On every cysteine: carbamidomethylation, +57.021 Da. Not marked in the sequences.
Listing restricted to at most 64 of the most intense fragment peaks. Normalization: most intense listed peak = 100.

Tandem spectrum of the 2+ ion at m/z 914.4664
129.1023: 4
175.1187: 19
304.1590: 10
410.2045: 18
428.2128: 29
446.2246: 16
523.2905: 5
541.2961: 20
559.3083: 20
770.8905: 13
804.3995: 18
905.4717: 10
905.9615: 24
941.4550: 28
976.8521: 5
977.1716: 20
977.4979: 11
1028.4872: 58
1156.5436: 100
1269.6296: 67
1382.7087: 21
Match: SSLSALIQSHSQWVER [confident, 99%]
Elemental formula: C79H126N24O26 | Monoisotopic mass: 1826.9275 Da | Precursor error: -5.1 ppm | Source protein: histidine kinase (PP_0769, Q88PS9) | Residues: 23-38 | Neutral mass: 1826.918 Da
Peak annotations: 175.1187 = y(1)+, 304.1590 = y(2)+, 428.2128 = b(5)-H2O+, 446.2246 = b(5)+, 541.2961 = b(6)-H2O+, 559.3083 = b(6)+, 770.8905 = y(13)++, 804.3995 = y(6)+, 905.4717 = parent-H2O++, 905.9615 = parent-NH3++, 941.4550 = y(7)+, 1028.4872 = y(8)+, 1156.5436 = y(9)+, 1269.6296 = y(10)+, 1382.7087 = y(11)+

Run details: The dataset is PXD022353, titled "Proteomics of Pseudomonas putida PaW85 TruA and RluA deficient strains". Organism of origin: Pseudomonas putida KT2440. Conditions of this sample: strain: PaW85 (KT2440 isogenic); material: whole cells; genotype: rluA deletion; medium: M9 glucose + casamino acids; time: mid-log phase. The peptides result from digestion with trypsin. MS/MS acquired on LTQ Orbitrap XL.